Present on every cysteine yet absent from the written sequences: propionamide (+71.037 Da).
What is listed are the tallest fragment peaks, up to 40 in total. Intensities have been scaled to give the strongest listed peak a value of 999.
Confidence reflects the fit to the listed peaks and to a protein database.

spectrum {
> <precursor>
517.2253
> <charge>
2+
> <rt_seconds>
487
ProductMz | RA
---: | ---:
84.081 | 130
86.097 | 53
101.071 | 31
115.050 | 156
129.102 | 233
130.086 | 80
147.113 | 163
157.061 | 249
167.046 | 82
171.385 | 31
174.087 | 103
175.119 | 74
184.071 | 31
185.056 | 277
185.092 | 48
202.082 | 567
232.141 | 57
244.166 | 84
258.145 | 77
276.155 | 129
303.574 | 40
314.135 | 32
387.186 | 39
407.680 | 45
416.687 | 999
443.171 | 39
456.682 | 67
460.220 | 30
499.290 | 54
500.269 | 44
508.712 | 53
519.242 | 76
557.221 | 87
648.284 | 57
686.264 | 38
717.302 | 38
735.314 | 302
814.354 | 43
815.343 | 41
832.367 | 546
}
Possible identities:
  SNPSENEEK | 0.99
Modified residues: none
Chemical formula: C40H64N12O20
Error: +0.1 ppm
Intensity explained: 79%
Protein's organism: Bos taurus
Neutral mass: 1032.436 Da
Stretches of unproven order: S1-N2, N6-E7
Interpreted peaks: [(147.113, "y(1)"), (276.155, "y(2)"), (519.242, "y(4)"), (648.284, "y(5)"), (735.314, "y(6)"), (832.367, "y(7)"), (416.687, "y(7)^2"), (202.082, "b(2)"), (129.102, "y(1)-H2O"), (130.086, "y(1)-NH3"), (258.145, "y(2)-H2O"), (387.186, "y(3)-H2O"), (717.302, "y(6)-H2O"), (814.354, "y(7)-H2O"), (815.343, "y(7)-NH3"), (407.680, "y(7)-H2O^2"), (184.071, "b(2)-H2O"), (185.056, "b(2)-NH3"), (174.087, "a(2)"), (508.712, "prec-NH3^2"), (185.092, "internal-PS"), (314.135, "internal-PSE"), (557.221, "internal-PSENE"), (686.264, "internal-PSENEE"), (84.081, "imm(K-NH3)")]

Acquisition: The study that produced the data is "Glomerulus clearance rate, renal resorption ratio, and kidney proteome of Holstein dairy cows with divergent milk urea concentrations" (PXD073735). The sample is from Bos taurus. Recorded for this sample: strain: German Holstein; material: kidney cortex and medulla; medium: total mixed ration, 15% crude protein. Enzyme used for proteolysis: trypsin. MS/MS acquired on Q Exactive HF.